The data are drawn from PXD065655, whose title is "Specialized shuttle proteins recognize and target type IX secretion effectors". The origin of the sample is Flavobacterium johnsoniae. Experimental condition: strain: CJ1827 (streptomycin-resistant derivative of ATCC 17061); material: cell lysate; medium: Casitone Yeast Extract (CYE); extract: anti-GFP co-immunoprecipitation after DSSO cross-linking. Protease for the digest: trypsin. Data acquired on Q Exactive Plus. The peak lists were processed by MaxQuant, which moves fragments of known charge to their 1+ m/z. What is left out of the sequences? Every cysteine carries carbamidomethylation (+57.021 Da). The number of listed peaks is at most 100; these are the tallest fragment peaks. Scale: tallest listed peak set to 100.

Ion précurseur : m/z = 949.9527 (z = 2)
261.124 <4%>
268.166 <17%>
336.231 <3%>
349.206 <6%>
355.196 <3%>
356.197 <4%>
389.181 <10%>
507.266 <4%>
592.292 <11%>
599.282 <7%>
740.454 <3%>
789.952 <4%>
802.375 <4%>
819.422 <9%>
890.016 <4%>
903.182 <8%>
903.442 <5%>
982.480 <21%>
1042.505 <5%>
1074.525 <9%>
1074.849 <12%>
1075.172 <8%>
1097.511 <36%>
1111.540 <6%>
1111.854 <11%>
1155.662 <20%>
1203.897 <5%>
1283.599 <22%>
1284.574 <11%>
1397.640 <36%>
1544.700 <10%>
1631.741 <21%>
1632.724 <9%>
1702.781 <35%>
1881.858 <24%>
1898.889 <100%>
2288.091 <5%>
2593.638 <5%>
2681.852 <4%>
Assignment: PVASFNWDYNINETTK - 99%
Modifications: none | Theoretical neutral mass: 1897.8846 Da | Precursor error: +3.3 ppm | Explained intensity: 65% | Backbone bonds with an ion: 10 of 15 | From protein: TonB-dependent Receptor Plug Domain (SAMN05444388_10978, A0A1M5S0F2) | Protein positions: 368-383 | Order not fixed by the main ion series: P1-V2, N10-I11, N12-E13, T14-K16
Ions assigned:
349.206: y3
592.292: y5
819.422: y7
982.480: y8
1097.511: y9
1283.599: y10
1397.640: y11
1544.700: y12
1631.741: y13
1702.781: y14
268.166: b3
355.196: b4
802.375: b7
599.282: b6-NH3
1898.889: precursor